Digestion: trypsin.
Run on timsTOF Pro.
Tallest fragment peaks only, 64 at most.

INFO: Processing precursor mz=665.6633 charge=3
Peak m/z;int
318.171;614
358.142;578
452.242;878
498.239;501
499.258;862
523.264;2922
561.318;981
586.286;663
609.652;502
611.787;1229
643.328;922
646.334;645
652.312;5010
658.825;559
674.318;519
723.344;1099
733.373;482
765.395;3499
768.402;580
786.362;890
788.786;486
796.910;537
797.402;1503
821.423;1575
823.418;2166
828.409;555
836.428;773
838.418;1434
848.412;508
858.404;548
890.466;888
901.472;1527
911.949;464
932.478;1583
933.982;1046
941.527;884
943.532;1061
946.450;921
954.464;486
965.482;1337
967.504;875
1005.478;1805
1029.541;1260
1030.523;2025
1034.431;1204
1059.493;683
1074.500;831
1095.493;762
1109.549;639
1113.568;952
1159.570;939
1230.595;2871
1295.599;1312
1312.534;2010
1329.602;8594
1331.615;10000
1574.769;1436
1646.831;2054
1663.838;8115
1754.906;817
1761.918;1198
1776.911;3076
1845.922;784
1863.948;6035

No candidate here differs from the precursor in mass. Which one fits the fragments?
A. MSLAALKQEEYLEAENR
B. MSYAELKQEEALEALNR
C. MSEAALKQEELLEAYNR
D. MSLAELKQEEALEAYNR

Option D: MSLAELKQEEALEAYNR.

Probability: 90%
Peak identities: 523.26 y4 | 652.31 y5 +E | 765.40 y6 +L | 836.43 y7 +A | 965.48 y8 +E | 611.79 y10^2 +QE | 796.91 y13^2 +ELK | 1663.84 y14 +A | 1776.91 y15 +L | 1863.95 y16 +S | 932.48 y16^2 | 901.47 b8 | 1030.52 b9 +E | 1159.57 b10 +E | 1230.60 b11 +A | 1574.77 y13-H2O | 1646.83 y14-NH3 | 823.42 y14-H2O^2 | 1845.92 y16-H2O